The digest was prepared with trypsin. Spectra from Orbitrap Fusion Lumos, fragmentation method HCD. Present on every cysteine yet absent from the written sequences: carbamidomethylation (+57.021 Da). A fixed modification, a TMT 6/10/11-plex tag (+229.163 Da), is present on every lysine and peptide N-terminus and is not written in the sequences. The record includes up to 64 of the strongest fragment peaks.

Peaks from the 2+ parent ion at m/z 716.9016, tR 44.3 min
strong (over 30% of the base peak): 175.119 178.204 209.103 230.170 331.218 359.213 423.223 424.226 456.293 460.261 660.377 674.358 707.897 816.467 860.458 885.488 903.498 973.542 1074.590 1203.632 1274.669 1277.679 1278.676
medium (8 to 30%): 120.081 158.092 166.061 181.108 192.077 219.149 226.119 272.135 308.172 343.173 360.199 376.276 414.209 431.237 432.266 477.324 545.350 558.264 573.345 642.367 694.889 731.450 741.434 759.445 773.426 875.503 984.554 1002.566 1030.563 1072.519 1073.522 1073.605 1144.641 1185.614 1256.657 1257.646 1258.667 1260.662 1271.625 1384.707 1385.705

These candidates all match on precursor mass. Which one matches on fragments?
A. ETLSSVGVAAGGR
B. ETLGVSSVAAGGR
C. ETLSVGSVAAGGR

The answer is ETLSVGSVAAGGR, option C. Matched b and y ions by option: 16 for A, 15 for B and 18 for C.

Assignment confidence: 99%
Fragment assignments:
158.092	y_1-NH3
175.119	y_1
230.170	cleaved tag
272.135	y_3-NH3
331.218	a_1
343.173	y_4-NH3
359.213	b_1
360.199	y_4
414.209	y_5-NH3
431.237	y_5
432.266	a_2
460.261	b_2
545.350	a_3
573.345	b_3
642.367	b_4-H2O
660.377	b_4
674.358	y_8
707.897	parent-H2O^2
731.450	a_5
741.434	b_5-H2O
759.445	b_5
773.426	y_9
816.467	b_6
860.458	y_10
875.503	a_7
885.488	b_7-H2O
903.498	b_7
973.542	y_11
984.554	b_8-H2O
1002.566	b_8
1073.605	b_9
1074.590	y_12
1144.641	b_10